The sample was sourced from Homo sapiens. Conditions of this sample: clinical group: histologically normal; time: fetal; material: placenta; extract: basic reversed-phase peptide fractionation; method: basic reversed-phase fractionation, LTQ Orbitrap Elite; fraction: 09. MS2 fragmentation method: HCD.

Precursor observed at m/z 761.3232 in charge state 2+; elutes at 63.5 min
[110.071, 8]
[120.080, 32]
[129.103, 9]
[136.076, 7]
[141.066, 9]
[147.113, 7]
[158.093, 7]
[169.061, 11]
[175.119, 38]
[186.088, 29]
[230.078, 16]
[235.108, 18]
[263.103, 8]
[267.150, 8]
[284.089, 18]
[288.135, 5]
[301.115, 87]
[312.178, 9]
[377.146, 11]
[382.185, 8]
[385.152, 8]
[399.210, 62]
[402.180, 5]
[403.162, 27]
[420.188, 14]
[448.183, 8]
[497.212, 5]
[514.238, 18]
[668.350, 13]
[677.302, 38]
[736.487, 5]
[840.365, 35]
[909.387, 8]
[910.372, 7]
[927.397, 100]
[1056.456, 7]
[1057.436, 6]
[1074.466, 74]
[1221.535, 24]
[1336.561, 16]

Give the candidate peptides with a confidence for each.
  ANDFFSYYDSHR: confident

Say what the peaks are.
immonium H = 110.071 | immonium F = 120.080 | immonium Y = 136.076 | a2 = 158.093 | b2-NH3 = 169.061 | y1 = 175.119 | b2 = 186.088 | ND internal = 230.078 | FS internal = 235.108 | DF internal = 263.103 | b3-NH3 = 284.089 | b3 = 301.115 | y2 = 312.178 | NDF internal = 377.146 | y3-NH3 = 382.185 | y3 = 399.210 | a4 = 420.188 | b4 = 448.183 | y4-NH3 = 497.212 | y4 = 514.238 | y5 = 677.302 | y6 = 840.365 | y7-H2O = 909.387 | y7-NH3 = 910.372 | y7 = 927.397 | y8-H2O = 1056.456 | y8-NH3 = 1057.436 | y8 = 1074.466 | y9 = 1221.535 | y10 = 1336.561

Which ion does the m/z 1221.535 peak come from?
m/z 1221.535 is due to y9, that is, the last 9 residues (FFSYYDSHR), charge 1+.